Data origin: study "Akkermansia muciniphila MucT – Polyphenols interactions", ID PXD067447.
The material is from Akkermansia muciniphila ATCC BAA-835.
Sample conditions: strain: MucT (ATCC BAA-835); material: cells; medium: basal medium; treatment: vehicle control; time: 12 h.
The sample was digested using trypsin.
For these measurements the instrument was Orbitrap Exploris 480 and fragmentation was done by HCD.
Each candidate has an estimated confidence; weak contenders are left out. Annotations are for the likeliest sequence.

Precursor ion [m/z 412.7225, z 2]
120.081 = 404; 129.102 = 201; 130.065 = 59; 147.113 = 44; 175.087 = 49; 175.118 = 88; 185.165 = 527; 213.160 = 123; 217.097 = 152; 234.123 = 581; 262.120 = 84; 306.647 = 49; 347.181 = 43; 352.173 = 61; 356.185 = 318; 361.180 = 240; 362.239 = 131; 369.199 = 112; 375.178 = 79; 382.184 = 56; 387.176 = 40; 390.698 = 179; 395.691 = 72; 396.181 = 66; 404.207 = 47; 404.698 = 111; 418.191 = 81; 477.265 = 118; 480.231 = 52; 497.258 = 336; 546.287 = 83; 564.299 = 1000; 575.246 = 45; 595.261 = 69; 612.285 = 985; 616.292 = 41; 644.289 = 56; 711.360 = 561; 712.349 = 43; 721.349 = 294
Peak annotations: [(175.118, "y1"), (369.199, "y3"), (497.258, "y4"), (612.285, "y5"), (306.647, "y5²⁺"), (711.360, "y6"), (213.160, "b2"), (352.173, "y3-NH3"), (480.231, "y4-NH3"), (595.261, "y5-NH3"), (185.165, "a2"), (404.207, "prec-NH3²⁺")]
Candidate peptides: {"LVDQGHR": "secure, 99%"}
Mods: none
Chemical formula: C34H57N13O11
Calculated mass: 823.4300 Da
Error: +0.5 ppm
Intensity explained: 39%
Bond coverage: 5 of 6
Organism: Akkermansia muciniphila
Neutral mass: 823.430 Da